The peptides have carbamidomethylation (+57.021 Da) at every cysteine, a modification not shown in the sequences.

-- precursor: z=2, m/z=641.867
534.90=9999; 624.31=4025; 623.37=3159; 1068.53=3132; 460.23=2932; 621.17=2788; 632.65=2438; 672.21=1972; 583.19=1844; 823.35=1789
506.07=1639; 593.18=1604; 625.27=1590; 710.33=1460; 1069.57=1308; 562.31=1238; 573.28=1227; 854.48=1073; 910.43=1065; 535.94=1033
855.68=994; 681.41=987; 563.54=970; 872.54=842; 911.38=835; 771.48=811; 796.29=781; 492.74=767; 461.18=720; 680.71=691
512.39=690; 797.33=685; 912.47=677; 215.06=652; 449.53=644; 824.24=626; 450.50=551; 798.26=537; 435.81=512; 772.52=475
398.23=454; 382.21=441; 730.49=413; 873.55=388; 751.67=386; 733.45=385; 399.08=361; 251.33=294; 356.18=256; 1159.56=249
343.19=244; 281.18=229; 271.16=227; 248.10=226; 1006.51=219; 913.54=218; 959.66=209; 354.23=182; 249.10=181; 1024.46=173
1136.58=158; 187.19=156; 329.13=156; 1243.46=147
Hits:
1. [Delta:H(2)C(2)]-STPVTVVLPDTK: 0.85
2. anything else: 0.15
Modifications: an acetaldehyde adduct on the N-terminus
Explained intensity: 53%
Bonds covered: 8 of 11
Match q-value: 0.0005
Observed mass: 1281.719 Da
Stretches of unproven order: S1-T2, P3-V4, P9-D10
Fragment assignments: 215.06 -> b2 | 248.10 -> y2 | 460.23 -> y4 | 461.18 -> y4 isotope | 512.39 -> b5 | 534.90 -> y10^2 | 573.28 -> y5 | 583.19 -> a6 | 593.18 -> b6-H2O | 632.65 -> parent-H2O^2 | 672.21 -> y6 | 710.33 -> b7 | 771.48 -> y7 | 772.52 -> y7 isotope | 823.35 -> b8 | 824.24 -> b8 isotope | 854.48 -> y8-H2O | 872.54 -> y8 | 873.55 -> y8 isotope | 1068.53 -> y10 | 1069.57 -> y10 isotope | 1136.58 -> b11

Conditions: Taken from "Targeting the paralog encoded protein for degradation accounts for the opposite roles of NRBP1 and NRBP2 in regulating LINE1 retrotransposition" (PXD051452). The sample under study is from Homo sapiens. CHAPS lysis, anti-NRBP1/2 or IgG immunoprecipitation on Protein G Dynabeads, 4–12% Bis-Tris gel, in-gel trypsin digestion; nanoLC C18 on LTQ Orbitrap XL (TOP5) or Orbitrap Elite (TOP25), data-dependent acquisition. Sample conditions: strain: MCF-7; material: cells; extract: immunoprecipitate, in-gel trypsin digest. The protein sample was treated with trypsin for digestion. The fragment scans are low resolution (about ±0.5 m/z).